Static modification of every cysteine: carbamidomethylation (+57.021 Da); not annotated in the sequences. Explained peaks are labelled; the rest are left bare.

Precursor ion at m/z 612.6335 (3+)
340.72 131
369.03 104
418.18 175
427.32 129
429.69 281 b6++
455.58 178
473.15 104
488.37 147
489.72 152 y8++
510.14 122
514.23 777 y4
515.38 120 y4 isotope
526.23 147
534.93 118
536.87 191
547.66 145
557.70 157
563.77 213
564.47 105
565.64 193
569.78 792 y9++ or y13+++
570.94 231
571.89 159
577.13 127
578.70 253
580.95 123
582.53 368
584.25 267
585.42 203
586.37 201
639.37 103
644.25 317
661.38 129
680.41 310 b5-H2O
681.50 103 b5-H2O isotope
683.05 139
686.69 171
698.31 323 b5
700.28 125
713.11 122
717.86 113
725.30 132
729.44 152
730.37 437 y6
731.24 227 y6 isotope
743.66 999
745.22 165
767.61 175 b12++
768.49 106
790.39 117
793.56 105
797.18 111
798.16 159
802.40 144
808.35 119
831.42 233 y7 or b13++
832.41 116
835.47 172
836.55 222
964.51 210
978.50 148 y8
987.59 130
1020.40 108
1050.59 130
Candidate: ELRPW[Oxidation]CFTTDPNKR - weak, 60% / ELRP[Oxidation]WCFTTDPNKR - very weak, 15% / anything else - very weak, 25%
The peaks do not settle the modification site.
Observed mass: 1834.879 Da

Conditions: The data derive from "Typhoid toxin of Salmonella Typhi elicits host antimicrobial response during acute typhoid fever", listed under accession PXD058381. In terms of species, the sample is from Homo sapiens. Plasma immunodepleted of 14 abundant proteins (MARS-14), acetone precipitated, S-Trap trypsin digestion; nanoLC (125 min gradient, C18) on Orbitrap Elite, label-free quantification with MaxQuant. The sample: material: blood plasma, immunodepleted of 14 abundant proteins. Proteins were proteolysed with trypsin. How were the spectra acquired? On LTQ Orbitrap Elite, using CID. Fragment tolerance: 0.5 m/z.